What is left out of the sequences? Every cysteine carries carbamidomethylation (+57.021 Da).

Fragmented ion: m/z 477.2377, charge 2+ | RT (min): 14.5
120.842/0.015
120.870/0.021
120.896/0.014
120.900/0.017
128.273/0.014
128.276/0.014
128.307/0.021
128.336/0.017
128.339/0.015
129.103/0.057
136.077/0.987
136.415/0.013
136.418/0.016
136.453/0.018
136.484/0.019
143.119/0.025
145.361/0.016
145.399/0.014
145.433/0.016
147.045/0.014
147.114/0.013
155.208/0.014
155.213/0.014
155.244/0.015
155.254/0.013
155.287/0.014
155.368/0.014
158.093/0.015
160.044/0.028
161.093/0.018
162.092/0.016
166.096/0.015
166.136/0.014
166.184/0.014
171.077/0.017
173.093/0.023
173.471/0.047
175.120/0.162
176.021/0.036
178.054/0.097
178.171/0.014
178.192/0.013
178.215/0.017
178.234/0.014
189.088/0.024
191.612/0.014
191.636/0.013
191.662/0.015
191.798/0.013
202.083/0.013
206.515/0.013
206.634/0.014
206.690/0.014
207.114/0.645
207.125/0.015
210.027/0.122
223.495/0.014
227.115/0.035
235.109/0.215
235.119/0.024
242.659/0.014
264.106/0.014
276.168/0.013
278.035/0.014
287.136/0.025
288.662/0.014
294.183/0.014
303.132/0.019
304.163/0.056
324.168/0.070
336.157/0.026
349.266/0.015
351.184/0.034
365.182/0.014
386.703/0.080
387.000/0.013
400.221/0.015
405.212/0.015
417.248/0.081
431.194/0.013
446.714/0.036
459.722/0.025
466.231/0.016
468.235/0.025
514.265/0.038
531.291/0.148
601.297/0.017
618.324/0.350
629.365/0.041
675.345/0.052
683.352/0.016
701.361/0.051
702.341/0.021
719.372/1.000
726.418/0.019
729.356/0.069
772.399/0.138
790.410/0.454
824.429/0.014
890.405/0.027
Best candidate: YATSNLER 99%
Mods: none
Molecular formula: C40H64N12O15
Share of listed intensity explained: 74%
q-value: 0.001
Species: Kuenenia stuttgartiensis
Specificity: one end was not made by the enzyme
Residues the ladder does not order: none
Fragment ions: 175.120 (y1), 304.163 (y2), 417.248 (y3), 531.291 (y4), 618.324 (y5), 719.372 (y6), 790.410 (y7), 235.109 (b2), 336.157 (b3), 158.093 (y1-NH3), 287.136 (y2-NH3), 400.221 (y3-NH3), 514.265 (y4-NH3), 601.297 (y5-NH3), 701.361 (y6-H2O), 702.341 (y6-NH3), 351.184 (y6-H2O^2), 772.399 (y7-H2O), 386.703 (y7-H2O^2), 207.114 (a2), 468.235 (parent-H2O^2), 161.093 (int. TS-CO), 171.077 (int. TS-H2O), 173.093 (int. AT), 189.088 (int. TS), 202.083 (int. SN), 303.132 (int. TSN), 136.077 (imm. Y)

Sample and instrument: Organism: Candidatus Kuenenia stuttgartensis. Cell extract of the anammox bacterium Kuenenia stuttgartiensis strain CSTR1 was separated by size exclusion chromatography into 0.5 mL fractions. Each fraction and the crude extract were analysed by shotgun proteomics to map protein elution profiles. Sample conditions: run type: fraction series; strain: CSTR1; material: cell extract; extract: size exclusion fraction F3 (0.5 mL); fraction: F3. The digesting enzyme was trypsin. Mass spectrometer: Orbitrap Fusion. Fragmentation method: HCD.